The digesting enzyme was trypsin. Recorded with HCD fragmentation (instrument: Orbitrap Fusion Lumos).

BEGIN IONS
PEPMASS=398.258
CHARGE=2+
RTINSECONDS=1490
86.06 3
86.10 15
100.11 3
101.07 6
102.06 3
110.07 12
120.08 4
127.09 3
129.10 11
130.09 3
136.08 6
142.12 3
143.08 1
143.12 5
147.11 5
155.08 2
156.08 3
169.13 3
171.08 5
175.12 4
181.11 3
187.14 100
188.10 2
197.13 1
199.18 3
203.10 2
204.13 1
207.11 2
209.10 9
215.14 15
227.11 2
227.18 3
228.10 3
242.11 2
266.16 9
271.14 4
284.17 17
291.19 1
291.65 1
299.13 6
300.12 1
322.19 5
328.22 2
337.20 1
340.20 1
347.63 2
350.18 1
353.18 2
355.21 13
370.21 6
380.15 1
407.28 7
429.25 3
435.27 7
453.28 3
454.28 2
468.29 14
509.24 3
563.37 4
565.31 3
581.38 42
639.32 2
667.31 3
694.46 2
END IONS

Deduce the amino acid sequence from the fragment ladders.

Precursor (2+) at m/z 398.258: neutral mass 794.501 Da.

Reading the y ions from the C-terminus, with water plus a proton (19.018) as the start:
y1 147.11: +128.09 = K
y2 284.17: +137.06 = H
y3 355.21: +71.04 = A
y4 468.29: +113.08 = L/I
y5 581.38: +113.09 = L/I
y6 694.46: +113.08 = L/I
Beyond the last y ion, up to the whole peptide (MH+): 101.05 = T

b series, N-terminal residue first, counted from a proton (1.007):
b2 215.14: +214.13 = a gap, perhaps L/I + T
b3 328.22: +113.08 = L/I

The matched peptide reads TIILAHK and has a calculated mass of 794.501 Da. The masses do not tell L from I, so that choice is not read from the ladders.

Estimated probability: 0.98
Fragment assignments: 86.10 [imm(L/I)], 110.07 [imm(H)], 129.10 [y1-18], 130.09 [y1-17], 147.11 [y1], 181.11 [internal-AH-28], 187.14 [a2], 197.13 [b2-18], 199.18 [internal-II-28], 209.10 [internal-AH], 215.14 [b2], 227.18 [internal-II], 266.16 [y2-18], 284.17 [y2], 291.19 [y5^2+], 322.19 [internal-LAH], 328.22 [b3], 337.20 [y3-18], 355.21 [y3], 435.27 [internal-ILAH], 468.29 [y4], 581.38 [y5], 694.46 [y6]